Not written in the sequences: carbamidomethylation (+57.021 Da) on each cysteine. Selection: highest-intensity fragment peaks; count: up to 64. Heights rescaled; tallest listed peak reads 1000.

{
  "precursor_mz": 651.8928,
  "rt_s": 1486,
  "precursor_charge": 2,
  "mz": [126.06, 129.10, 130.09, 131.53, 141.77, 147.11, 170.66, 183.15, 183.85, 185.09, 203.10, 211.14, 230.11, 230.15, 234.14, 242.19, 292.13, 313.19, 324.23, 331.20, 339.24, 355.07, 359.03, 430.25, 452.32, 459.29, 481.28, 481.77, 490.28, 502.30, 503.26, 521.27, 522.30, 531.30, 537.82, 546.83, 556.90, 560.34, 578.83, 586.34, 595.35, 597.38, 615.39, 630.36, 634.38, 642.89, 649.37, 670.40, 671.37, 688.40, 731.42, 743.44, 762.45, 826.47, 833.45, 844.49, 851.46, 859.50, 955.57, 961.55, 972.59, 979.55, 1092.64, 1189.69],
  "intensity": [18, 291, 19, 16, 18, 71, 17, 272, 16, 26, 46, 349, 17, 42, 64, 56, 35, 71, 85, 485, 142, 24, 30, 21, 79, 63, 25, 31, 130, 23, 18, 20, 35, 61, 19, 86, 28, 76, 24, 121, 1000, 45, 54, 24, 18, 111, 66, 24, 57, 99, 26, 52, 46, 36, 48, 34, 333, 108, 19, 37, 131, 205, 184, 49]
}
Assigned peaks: y1 +K 147.11; y2 +S 234.14; y3 +P 331.20; y4 +K 459.29; y5 +T 560.34; y6 +Q 688.40; y7 +Y 851.46; y8 +K 979.55; y8^2 490.28; y9 +L 1092.64; y10 +P 1189.69; y10^2 595.35; b2 +IP 211.14; b3 +L 324.23; b4 +K 452.32; b5 +Y 615.39; b6 +Q 743.44; b7 +T 844.49; b8 +K 972.59; b10^2 +PS 578.83; y1-H2O 129.10; y1-NH3 130.09; y3-H2O 313.19; y6-NH3 671.37; y7-H2O 833.45; y8-H2O 961.55; y8-H2O^2 481.28; y8-NH3^2 481.77; y9-H2O^2 537.82; y10-H2O^2 586.34; b5-H2O 597.38; a2 183.15; precursor-H2O^2 642.89; int PS 185.09; int QT 230.11; int TK 230.15; int LK 242.19; int YQ 292.13; int PLK 339.24; int PLKY 502.30; int KYQT 521.27; int PLKYQ 630.36
First choice: IPLKYQTKPSK
Certainty: high
Calculated mass: 1301.7707 Da; Error: +0.2 ppm; Share of listed intensity explained: 87%; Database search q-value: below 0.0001; Species: Bacillus atrophaeus; Order not fixed by the main ion series: none

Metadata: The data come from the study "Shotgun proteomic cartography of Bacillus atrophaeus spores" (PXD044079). The sample derives from Bacillus atrophaeus ATCC 9372. Experimental condition: strain: ATCC 9372; material: spores; extract: SDS-PAGE single band, trypsin digest. Proteins were subjected to digestion with trypsin. Instrument of acquisition: Q Exactive HF.